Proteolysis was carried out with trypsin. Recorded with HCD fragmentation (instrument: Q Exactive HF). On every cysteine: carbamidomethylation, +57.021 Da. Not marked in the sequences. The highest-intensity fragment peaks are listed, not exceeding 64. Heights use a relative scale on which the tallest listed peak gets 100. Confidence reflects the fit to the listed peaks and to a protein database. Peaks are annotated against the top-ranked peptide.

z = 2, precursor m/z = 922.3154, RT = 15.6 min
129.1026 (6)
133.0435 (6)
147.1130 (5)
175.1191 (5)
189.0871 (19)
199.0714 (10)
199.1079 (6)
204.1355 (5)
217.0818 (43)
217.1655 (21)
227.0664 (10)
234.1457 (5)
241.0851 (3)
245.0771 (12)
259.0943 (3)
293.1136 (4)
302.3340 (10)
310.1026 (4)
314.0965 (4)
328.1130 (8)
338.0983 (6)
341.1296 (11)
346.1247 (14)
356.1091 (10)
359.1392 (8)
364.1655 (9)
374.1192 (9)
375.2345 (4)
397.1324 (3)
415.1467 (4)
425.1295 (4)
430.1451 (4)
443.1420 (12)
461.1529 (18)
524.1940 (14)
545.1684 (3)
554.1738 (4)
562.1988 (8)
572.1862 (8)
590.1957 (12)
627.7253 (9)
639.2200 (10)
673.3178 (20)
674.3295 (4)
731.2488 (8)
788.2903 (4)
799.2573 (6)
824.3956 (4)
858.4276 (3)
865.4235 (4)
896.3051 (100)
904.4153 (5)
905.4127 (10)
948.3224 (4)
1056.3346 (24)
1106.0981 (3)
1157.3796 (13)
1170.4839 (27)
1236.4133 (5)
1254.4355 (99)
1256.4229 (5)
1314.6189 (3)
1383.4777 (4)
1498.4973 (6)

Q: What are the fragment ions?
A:
y1: 147.11
y2: 204.14
y3: 364.17
y4: 524.19
y5: 639.22
y6: 799.26
y7: 896.31
y8: 1056.33
y9: 1157.38
y10: 1254.44
y10 2+: 627.73
y11: 1383.48
y12: 1498.50
b2: 217.08
b3: 346.12
b4: 461.15
b5: 590.20
b7: 788.29
b8: 948.32
y1-H2O: 129.10
y10-H2O: 1236.41
b2-H2O: 199.07
b3-H2O: 328.11
b4-H2O: 443.14
b5-H2O: 572.19
a2: 189.09
a5: 562.20
PT internal: 199.11
ED-H2O internal: 227.07
ED internal: 245.08
EE internal: 259.09
PTC-H2O internal: 341.13
EED-H2O internal: 356.11
PTC internal: 359.14
EED internal: 374.12
PTCPCD internal: 731.25
C(cam) immonium: 133.04

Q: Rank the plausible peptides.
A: SEEDEPTCPCDCCGK
Confidence: 0.99
Also possible: -

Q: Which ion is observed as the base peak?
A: m/z 896.3051 is labelled y7, which refers to the last 7 residues (PCDCCGK), charge 1+.